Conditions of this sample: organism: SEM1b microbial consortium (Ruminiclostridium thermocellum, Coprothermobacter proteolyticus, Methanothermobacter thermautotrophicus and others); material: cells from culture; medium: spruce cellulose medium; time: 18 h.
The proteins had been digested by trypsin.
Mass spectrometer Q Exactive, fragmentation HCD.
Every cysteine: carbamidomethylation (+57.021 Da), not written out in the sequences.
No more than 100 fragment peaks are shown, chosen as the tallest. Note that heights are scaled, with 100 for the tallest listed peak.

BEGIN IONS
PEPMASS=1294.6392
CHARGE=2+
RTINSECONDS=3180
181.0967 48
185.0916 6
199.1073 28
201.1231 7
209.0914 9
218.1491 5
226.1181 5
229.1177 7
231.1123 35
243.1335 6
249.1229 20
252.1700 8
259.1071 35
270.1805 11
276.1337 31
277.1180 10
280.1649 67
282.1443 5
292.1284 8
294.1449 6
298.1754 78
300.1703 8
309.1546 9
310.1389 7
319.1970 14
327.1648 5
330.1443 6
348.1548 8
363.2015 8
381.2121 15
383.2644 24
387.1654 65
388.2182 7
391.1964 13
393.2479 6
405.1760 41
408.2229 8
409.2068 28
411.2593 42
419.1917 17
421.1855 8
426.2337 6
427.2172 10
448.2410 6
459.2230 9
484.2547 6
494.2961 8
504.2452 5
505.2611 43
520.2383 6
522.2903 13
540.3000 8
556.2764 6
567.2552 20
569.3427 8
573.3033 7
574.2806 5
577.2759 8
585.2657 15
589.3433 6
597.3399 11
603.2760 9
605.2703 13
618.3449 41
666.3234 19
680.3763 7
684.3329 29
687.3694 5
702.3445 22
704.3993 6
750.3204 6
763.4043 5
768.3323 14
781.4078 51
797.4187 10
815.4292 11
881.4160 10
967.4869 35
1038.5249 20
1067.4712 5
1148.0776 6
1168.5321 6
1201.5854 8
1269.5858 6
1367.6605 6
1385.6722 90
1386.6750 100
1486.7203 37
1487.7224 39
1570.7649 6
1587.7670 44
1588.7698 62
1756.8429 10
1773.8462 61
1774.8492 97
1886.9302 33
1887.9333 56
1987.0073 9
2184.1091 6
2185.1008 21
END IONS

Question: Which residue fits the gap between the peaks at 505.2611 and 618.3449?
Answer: Between the peaks lies a gap of 113.0838, matching leucine or isoleucine (L/I), for which the residue mass is 113.0841.

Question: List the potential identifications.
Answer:
* EFQPTVIWTTPSYAWYLGETAK (near certain)

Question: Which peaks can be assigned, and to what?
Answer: 181.0967 PT-H2O internal; 185.0916 PS internal; 199.1073 PT internal; 201.1231 y2-NH3; 218.1491 y2; 226.1181 QP internal; 249.1229 a2; 259.1071 b2-H2O; 276.1337 FQ internal; 277.1180 b2; 280.1649 PTV-H2O internal; 298.1754 PTV internal; 300.1703 IW internal; 309.1546 QPT-H2O internal; 319.1970 y3; 327.1648 QPT internal; 330.1443 PSY-H2O internal; 348.1548 PSY internal; 387.1654 b3-H2O; 405.1760 b3; 411.2593 PTVI internal; 419.1917 PSYA internal; 421.1855 YAW internal; 426.2337 QPTV internal; 448.2410 y4; 505.2611 y5; 585.2657 b5-H2O; 597.3399 PTVIW internal; 603.2760 b5; 605.2703 PSYAW internal; 618.3449 y6; 684.3329 b6-H2O; 702.3445 b6; 763.4043 y7-H2O; 768.3323 PSYAWY internal; 781.4078 y7; 797.4187 b7-H2O; 815.4292 b7; 967.4869 y8; 1038.5249 y9; 1148.0776 y20-NH3++; 1201.5854 y10; 1367.6605 y12-H2O; 1385.6722 y12; 1386.6750 y12 13C; 1486.7203 y13; 1487.7224 y13 13C; 1587.7670 y14; 1588.7698 y14 13C; 1773.8462 y15; 1774.8492 y15 13C; 1886.9302 y16; 1887.9333 y16 13C; 2184.1091 y19

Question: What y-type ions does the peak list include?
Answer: y2, y3, y4, y5, y6, y7, y8, y9, y10, y12, y13, y14, y15, y16 and y19.

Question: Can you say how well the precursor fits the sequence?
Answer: Theoretical m/z 1294.6390; mass error +0.1 ppm.

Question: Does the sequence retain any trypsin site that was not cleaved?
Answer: None.

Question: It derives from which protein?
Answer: Phenylacetate--CoA ligase (Cthe_2792, A3DJ62, Acetivibrio thermocellus), residues 180 to 201.